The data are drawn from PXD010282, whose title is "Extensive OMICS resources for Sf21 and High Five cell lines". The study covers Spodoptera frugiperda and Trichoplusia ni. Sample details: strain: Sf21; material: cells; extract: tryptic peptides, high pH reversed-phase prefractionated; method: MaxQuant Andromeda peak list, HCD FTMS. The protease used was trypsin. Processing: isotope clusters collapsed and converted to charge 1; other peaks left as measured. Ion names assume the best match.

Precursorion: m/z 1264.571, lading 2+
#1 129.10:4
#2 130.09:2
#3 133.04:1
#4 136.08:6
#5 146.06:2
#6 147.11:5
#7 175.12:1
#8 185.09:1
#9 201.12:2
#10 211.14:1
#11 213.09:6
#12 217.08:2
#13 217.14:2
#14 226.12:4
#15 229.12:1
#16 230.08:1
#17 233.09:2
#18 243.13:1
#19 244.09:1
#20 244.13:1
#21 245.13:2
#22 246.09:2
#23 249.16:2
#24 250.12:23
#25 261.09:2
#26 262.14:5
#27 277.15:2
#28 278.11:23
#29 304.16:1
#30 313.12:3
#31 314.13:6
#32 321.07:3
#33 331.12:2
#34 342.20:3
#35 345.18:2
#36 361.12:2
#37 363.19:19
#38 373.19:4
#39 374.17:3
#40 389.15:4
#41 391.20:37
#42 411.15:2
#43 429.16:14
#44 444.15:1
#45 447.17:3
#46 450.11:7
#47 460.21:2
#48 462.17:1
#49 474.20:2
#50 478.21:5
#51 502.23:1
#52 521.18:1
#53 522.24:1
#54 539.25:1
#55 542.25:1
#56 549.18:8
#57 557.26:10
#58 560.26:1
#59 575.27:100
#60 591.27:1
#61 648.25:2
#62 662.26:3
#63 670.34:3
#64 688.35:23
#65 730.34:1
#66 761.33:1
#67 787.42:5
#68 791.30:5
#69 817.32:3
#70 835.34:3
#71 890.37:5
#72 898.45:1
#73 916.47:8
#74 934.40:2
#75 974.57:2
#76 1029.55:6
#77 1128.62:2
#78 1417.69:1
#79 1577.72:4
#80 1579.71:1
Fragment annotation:
147.11	y1 +K
262.14	y2 +D
363.19	y3 +T
478.21	y4 +D
575.27	y5 +P
688.35	y6 +I
787.42	y7 +V
916.47	y8 +E
1029.55	y9 +I
1128.62	y10 +V
1417.69	y12 +C[Carbamidomethyl]E
1577.72	y13 +C[Carbamidomethyl]
278.11	b2 +NY
391.20	b3 +L
522.24	b4 +M
129.10	y1-18
130.09	y1-17
244.13	y2-18
345.18	y3-18
557.26	y5-18
670.34	y6-18
898.45	y8-18
261.09	b2-17
373.19	b3-18
374.17	b3-17
835.34	b7-17
934.40	b8-17
250.12	a2
185.09	internal-PD-28
201.12	internal-TV
211.14	internal-IP
213.09	internal-PD
217.08	internal-DT
217.14	internal-LM-28
229.12	internal-EV
230.08	internal-ND
243.13	internal-IE
245.13	internal-LM
246.09	internal-MN
249.16	internal-YL-28
277.15	internal-YL
313.12	internal-NDT-18
314.13	internal-PDT
321.07	internal-C[Carbamidomethyl]C[Carbamidomethyl]
331.12	internal-NDT
342.20	internal-EVI
361.12	internal-MND
389.15	internal-C[Carbamidomethyl]EV
429.16	internal-PDTD
450.11	internal-C[Carbamidomethyl]C[Carbamidomethyl]E
462.17	internal-MNDT
502.23	internal-C[Carbamidomethyl]EVI
521.18	internal-TVC[Carbamidomethyl]C[Carbamidomethyl]
549.18	internal-VC[Carbamidomethyl]C[Carbamidomethyl]E
133.04	imm C(cam)
136.08	imm Y
Putative IDs:
1. NYLMNDTVC[Carbamidomethyl]C[Carbamidomethyl]EVIEVIPDTDK - 99%
PTMs: carbamidomethylation on C9 and carbamidomethylation on C10
Chemical formula: C106H170N26O39S3
Explained intensity: 89%
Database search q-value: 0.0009
Neutral mass: 2527.127 Da